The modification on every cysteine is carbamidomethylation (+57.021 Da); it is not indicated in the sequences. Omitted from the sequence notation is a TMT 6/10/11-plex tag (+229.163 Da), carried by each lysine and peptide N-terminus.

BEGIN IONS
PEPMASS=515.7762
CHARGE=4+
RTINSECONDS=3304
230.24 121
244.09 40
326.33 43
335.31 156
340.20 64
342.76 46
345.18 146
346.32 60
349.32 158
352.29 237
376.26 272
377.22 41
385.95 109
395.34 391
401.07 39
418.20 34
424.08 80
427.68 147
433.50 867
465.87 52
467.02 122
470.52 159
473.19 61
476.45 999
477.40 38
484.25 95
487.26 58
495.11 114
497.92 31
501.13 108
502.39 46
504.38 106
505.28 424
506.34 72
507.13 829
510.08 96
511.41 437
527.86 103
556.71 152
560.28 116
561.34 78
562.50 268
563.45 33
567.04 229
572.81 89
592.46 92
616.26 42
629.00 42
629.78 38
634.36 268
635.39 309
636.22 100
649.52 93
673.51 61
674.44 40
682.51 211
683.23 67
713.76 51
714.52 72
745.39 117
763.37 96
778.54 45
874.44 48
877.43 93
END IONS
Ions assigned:
376.26 y1
505.28 y2
634.36 y3
763.37 y4
877.43 y5
682.51 y7(2+)
501.13 y8(3+)
572.81 y10(3+)
345.18 b1
473.19 b2
560.28 b3
349.32 b4(2+)
527.86 b5(2+)
592.46 b6(2+)
395.34 b6(3+)
649.52 b7(2+)
433.50 b7(3+)
713.76 b8(2+)
476.45 b8(3+)
778.54 b9(2+)
487.26 y2-H2O
745.39 y4-H2O
511.41 precursor-H2O(4+)
377.22 y1+i
506.34 y2+i
Shortlist:
#1 DQSHKENEEEK - 0.99
Modifications: only the fixed ones
Elemental formula: C78[13C]12H145N20[15N]3O31
Explained intensity: 55%
Protein: Bifunctional coenzyme A synthase (Coasy, Q5XIA5)
Observed mass: 2059.076 Da
Order not fixed by the main ion series: none

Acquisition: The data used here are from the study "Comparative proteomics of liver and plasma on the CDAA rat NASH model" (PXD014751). organism=Rattus norvegicus. Cleavage enzyme: trypsin. The instrument was Orbitrap Fusion Lumos, and the fragmentation method was CID. Fragment masses are of low resolution, good to about 0.5 m/z.